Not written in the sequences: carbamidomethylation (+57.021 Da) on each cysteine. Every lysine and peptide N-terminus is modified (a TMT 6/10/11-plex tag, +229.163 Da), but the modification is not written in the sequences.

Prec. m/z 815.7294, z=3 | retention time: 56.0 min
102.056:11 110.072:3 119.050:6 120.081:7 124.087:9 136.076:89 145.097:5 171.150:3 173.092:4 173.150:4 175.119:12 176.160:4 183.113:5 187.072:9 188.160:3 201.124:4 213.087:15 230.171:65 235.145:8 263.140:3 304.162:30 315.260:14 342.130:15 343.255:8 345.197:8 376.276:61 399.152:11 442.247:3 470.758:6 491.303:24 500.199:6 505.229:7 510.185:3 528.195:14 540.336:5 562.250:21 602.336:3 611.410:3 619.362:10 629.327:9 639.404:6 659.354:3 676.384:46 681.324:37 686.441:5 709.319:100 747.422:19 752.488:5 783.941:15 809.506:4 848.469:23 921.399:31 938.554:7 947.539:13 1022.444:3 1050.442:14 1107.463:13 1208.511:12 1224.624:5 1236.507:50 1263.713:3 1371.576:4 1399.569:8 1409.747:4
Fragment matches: [(376.28, "y1 +K"), (491.30, "y2 +D"), (619.36, "y3 +Q"), (676.38, "y4 +G"), (747.42, "y5 +A"), (848.47, "y6 +T"), (947.54, "y7 +V"), (345.20, "b1 +D"), (505.23, "b2 +C"), (562.25, "b3 +G"), (709.32, "b4 +F"), (921.40, "b6 +PD"), (1050.44, "b7 +E"), (1107.46, "b8 +G"), (1236.51, "b9 +E"), (1399.57, "b10 +Y"), (602.34, "y3-NH3"), (659.35, "y4-NH3"), (681.32, "a4"), (1022.44, "a7"), (1208.51, "a9"), (1371.58, "a10"), (145.10, "internal TA-CO"), (173.09, "internal TA"), (183.11, "internal VT-H2O"), (187.07, "internal EG"), (201.12, "internal VT"), (213.09, "internal PD"), (235.15, "internal YV-CO"), (263.14, "internal YV"), (342.13, "internal PDE"), (399.15, "internal PDEG"), (528.20, "internal PDEGE"), (102.06, "imm(E)"), (120.08, "imm(F)"), (136.08, "imm(Y)"), (230.17, "cleaved tag")]
Likeliest peptide: DCGFPDEGEYVVTAGQDK
Probability: 99%
Mods: only the fixed ones
Molecular formula: C100[13C]8H163N23[15N]2O37S
Mass error: +3.8 ppm
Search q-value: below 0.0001
Neutral mass: 2444.166 Da
Stretches of unproven order: P5-D6

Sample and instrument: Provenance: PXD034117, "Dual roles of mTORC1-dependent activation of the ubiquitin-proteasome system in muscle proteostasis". Organism of origin: Mus musculus. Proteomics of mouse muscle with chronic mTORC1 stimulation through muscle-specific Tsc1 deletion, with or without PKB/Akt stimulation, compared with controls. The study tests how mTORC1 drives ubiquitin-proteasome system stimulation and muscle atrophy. Sample conditions: material: skeletal muscle. The proteins had been digested by trypsin. Instrument: Q Exactive HF.